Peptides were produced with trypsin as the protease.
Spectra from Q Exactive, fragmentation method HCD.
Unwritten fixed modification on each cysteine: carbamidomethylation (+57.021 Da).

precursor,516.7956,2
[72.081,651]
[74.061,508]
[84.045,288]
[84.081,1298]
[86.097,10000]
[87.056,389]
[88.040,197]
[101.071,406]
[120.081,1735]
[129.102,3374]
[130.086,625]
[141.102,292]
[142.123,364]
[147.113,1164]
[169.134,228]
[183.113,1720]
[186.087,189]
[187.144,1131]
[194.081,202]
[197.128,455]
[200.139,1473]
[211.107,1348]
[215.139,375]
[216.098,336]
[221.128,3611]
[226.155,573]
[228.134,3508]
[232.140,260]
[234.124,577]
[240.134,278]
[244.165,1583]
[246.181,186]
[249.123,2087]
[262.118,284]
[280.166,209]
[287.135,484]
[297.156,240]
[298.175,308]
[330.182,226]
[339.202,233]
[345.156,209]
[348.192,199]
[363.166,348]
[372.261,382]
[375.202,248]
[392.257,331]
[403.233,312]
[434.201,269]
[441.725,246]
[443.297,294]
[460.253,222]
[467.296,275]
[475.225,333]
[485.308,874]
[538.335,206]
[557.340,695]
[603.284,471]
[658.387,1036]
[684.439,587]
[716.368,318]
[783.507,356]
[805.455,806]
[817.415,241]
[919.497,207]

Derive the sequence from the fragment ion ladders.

The neutral mass calculated from the precursor m/z 516.7956 and charge 2+ is 1031.577 Da.

y ladder from the C-terminus, baseline water + proton = 19.018:
y1 147.113: +128.095 = K
y2 244.165: +97.052 = P
y3 372.261: +128.096 = K
y4 443.297: +71.036 = A
y5 557.340: +114.043 = N
y6 658.387: +101.047 = T
y7 805.455: +147.068 = F
y8 919.497: +114.042 = N
From the last y ion to the intact peptide (MH+): 113.09 = L/I

For the b series, read from the N-terminus and start from a proton (1.007):
b2 228.134: +227.127 = a gap that may be A + R, or L/I + N, or Q + V (this step gives no order)
b3 375.202: +147.068 = F

With a calculated mass of 1031.576 Da, LNFTNAKPK is the matched peptide. These steps cannot tell L from I.

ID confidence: almost certain
Peak identities: 147.11 y1; 244.17 y2; 372.26 y3; 443.30 y4; 557.34 y5; 658.39 y6; 805.46 y7; 403.23 y7++; 919.50 y8; 460.25 y8++; 228.13 b2; 375.20 b3; 129.10 y1-H2O; 130.09 y1-NH3; 226.16 y2-H2O; 211.11 b2-NH3; 200.14 a2; 186.09 int NA; 216.10 int TN; 221.13 int FT-CO; 234.12 int NF-CO; 249.12 int FT; 262.12 int NF; 287.14 int TNA; 345.16 int NFT-H2O; 363.17 int NFT; 434.20 int FTNA; 74.06 imm. T; 84.08 imm. K-NH3; 86.10 imm. L/I; 87.06 imm. N; 120.08 imm. F
Apparently also in the isolation window: LTTLQNEGR (2+), giving 215.14 b2; 232.14 y2; 475.23 y4; 603.28 y5; 716.37 y6; 817.42 y7